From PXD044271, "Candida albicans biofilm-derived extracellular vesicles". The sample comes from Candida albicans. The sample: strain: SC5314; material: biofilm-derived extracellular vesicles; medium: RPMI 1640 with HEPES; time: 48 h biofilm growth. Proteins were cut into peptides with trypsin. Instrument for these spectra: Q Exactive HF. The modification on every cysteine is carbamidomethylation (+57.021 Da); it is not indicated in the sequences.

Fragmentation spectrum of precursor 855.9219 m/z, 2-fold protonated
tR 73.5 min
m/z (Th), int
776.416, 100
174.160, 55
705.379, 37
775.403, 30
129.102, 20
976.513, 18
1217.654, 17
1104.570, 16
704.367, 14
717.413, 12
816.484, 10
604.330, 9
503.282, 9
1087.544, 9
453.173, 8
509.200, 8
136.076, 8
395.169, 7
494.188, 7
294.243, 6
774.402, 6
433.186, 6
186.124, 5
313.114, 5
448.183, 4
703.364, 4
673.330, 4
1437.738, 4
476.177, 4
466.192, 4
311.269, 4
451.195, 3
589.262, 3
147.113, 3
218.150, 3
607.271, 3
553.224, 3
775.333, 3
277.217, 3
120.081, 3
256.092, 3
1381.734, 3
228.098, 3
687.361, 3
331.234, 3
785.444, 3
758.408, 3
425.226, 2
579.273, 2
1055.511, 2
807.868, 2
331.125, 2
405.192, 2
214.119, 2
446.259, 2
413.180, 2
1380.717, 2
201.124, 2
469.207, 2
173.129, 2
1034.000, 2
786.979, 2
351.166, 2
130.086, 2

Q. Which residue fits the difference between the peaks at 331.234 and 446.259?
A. Taking the difference yields 115.025, in agreement with aspartate (D), residue mass 115.027.

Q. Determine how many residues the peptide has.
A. Length: 16 residues.

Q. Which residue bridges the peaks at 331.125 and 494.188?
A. The two peaks differ by 163.063; this matches tyrosine (Y), residue mass 163.063.

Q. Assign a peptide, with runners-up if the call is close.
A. DGTGYLQCVLTGDLAK
P(correct): 0.99

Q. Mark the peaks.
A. 129.102 y1-H2O; 130.086 y1-NH3; 136.076 Y immonium; 147.113 y1; 201.124 y2-NH3; 218.150 y2; 256.092 b3-H2O; 313.114 b4-H2O; 331.125 b4; 331.234 y3; 446.259 y4; 466.192 a5; 476.177 b5-H2O; 494.188 b5; 503.282 y5; 579.273 a6; 589.262 b6-H2O; 604.330 y6; 607.271 b6; 717.413 y7; 816.484 y8; 976.513 y9; 1087.544 y10-NH3; 1104.570 y10; 1217.654 y11; 1380.717 y12; 1437.738 y13